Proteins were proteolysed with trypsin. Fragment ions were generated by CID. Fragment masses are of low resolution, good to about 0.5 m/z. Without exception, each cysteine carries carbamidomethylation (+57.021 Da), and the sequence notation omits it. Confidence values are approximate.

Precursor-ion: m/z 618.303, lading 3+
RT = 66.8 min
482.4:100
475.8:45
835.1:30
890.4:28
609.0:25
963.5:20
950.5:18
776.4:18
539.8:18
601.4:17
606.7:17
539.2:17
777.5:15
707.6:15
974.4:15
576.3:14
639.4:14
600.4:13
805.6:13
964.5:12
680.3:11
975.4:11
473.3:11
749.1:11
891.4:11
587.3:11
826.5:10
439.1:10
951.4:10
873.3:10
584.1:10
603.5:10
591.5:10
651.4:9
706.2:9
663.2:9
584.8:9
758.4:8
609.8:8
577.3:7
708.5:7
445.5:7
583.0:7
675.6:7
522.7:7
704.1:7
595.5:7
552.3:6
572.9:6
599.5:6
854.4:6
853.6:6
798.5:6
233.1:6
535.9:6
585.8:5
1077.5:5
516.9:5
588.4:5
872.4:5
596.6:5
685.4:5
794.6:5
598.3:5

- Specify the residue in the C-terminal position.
  K, that is, lysine.

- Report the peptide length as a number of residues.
  16 residues.

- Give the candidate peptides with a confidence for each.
  ALDFESLNPGEQIYEK (prob. 99%)

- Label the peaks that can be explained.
  439.1 is y3; 473.3 is y8-H2O++; 482.4 is y8++; 522.7 is b10++; 539.2 is y9++; 552.3 is y4; 576.3 is b5; 639.4 is y11++; 651.4 is b12++; 663.2 is b6; 680.3 is y5; 704.1 is y12++; 758.4 is b7-H2O; 776.4 is b7; 835.1 is y14++; 872.4 is b8-H2O; 890.4 is b8; 963.5 is y8; 964.5 is y8 13C; 1077.5 is y9

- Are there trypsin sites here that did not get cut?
  No missed cleavages.

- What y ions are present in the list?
  y3, y4, y5, y8, y9, y11, y12 and y14.

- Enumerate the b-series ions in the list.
  b5, b6, b7, b8, b10 and b12.

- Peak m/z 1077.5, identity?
  The peak at m/z 1077.5 belongs to y9, i.e. the last 9 residues (NPGEQIYEK), charge 1+.